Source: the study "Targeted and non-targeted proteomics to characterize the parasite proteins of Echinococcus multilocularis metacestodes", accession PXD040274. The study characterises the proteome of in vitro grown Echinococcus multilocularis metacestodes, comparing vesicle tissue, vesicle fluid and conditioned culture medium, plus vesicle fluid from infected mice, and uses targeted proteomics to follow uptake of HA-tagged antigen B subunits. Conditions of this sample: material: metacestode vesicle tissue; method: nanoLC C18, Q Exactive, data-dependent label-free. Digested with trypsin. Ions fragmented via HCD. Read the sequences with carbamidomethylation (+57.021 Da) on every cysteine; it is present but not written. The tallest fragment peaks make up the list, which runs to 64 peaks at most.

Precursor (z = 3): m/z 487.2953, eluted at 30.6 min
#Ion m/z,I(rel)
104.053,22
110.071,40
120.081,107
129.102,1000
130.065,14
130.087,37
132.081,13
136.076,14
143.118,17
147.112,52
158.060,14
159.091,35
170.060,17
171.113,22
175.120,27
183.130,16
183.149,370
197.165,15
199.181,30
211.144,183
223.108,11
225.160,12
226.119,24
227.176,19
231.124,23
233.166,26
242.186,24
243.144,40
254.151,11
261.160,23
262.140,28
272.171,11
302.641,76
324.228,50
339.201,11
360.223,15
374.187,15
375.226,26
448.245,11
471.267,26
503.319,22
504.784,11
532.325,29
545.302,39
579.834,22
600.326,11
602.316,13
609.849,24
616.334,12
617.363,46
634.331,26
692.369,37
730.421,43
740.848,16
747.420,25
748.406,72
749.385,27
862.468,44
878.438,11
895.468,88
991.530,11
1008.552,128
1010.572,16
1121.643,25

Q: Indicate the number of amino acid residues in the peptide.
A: Length: 12 residues.

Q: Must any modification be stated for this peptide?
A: No, nothing to report.

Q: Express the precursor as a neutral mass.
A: The m/z less the proton mass (1.00728), all multiplied by 3, is 1458.864 Da.

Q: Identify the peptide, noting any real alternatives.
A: IKPILFMNKLDK, 0.99

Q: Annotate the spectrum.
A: 129.102 y(1)-H2O; 1008.552 y(8); 120.081 imm F; 895.468 y(7); 748.406 y(6); 147.112 y(1); 324.228 internal-PIL; 617.363 y(5); 130.087 y(1)-NH3; 262.140 y(2); 375.226 y(3); 1121.643 y(9); 242.186 b(2); 609.849 y(10)++; 104.053 imm M; 503.319 y(4); 374.187 internal-MNK; 225.160 b(2)-NH3; 991.530 y(8)-NH3; 504.784 y(8)++; 878.438 y(7)-NH3; 600.326 y(5)-NH3; 448.245 y(7)++